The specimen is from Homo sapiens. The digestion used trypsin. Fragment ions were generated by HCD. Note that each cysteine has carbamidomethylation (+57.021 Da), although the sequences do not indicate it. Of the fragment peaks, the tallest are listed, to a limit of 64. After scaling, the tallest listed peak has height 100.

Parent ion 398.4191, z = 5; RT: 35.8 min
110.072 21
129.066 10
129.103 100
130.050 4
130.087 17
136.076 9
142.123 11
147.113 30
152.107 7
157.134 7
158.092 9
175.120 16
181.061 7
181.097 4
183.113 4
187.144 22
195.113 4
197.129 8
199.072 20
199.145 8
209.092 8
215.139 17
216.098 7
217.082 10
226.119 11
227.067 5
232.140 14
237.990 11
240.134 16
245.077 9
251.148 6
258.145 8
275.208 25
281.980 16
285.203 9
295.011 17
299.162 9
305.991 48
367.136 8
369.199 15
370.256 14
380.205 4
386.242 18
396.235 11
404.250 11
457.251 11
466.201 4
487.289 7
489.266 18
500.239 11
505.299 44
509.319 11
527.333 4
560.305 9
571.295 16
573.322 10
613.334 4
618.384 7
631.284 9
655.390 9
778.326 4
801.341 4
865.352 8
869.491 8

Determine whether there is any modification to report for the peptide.
No, nothing to report.

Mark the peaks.
147.113 [y1], 275.208 [y2], 404.250 [y3], 505.299 [y4], 618.384 [y5], 560.305 [y9++], 285.203 [b2], 527.333 [b4], 655.390 [b5], 869.491 [b7], 129.103 [y1-H2O], 130.087 [y1-NH3], 386.242 [y3-H2O], 487.289 [y4-H2O], 509.319 [b4-H2O]

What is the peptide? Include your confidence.
RKIEQVDKEDEITEKK
P(correct): 0.99
Also possible: nothing close

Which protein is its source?
Nucleolar protein 58 (NOP58, Q9Y2X3), residues 443 to 458.

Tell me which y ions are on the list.
y1, y2, y3, y4, y5 and y9.

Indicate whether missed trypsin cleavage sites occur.
4 found, after R1, K2, K8 and K15.

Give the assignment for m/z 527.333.
mz=527.333; ion=b4; description=the first 4 residues (RKIE), charge 1+